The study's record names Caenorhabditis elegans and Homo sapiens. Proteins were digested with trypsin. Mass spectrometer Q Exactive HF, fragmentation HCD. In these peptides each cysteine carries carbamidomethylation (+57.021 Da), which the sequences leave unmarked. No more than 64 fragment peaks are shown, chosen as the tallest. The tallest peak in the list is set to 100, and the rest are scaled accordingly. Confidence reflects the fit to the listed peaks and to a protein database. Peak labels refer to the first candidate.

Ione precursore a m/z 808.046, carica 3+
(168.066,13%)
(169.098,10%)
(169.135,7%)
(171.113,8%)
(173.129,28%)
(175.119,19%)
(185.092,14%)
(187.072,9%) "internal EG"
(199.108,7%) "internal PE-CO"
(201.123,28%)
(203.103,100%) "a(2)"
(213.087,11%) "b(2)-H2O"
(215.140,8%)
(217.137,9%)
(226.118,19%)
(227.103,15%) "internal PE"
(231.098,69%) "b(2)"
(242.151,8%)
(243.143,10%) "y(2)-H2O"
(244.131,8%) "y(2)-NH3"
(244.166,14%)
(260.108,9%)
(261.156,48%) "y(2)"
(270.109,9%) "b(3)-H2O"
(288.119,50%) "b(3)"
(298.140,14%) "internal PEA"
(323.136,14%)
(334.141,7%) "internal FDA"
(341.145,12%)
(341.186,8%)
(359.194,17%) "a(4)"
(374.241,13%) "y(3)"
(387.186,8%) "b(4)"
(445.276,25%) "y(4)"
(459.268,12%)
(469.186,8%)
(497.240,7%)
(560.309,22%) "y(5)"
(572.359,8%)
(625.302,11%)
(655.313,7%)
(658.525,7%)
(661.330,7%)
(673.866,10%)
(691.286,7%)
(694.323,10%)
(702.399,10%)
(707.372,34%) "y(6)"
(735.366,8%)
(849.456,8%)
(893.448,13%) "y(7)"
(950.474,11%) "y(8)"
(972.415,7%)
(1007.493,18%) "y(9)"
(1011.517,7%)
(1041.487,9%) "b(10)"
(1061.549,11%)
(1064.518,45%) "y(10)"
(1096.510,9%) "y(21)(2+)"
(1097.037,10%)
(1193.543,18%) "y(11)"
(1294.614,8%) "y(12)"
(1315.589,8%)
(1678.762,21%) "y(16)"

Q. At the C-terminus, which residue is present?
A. Lysine [K].

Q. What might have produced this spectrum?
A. TEGVDNKPEASTEGGGWFDAINK
ID confidence: 0.99

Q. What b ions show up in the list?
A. b2, b3, b4 and b10.

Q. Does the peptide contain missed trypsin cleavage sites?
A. None were missed.

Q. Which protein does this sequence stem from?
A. Autophagy-related protein 18 (atg-18, O16466, Caenorhabditis elegans), residues 266 to 288.

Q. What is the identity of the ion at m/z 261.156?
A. Ion y(2) is the peak at m/z 261.156: the last 2 residues (NK), charge 1+.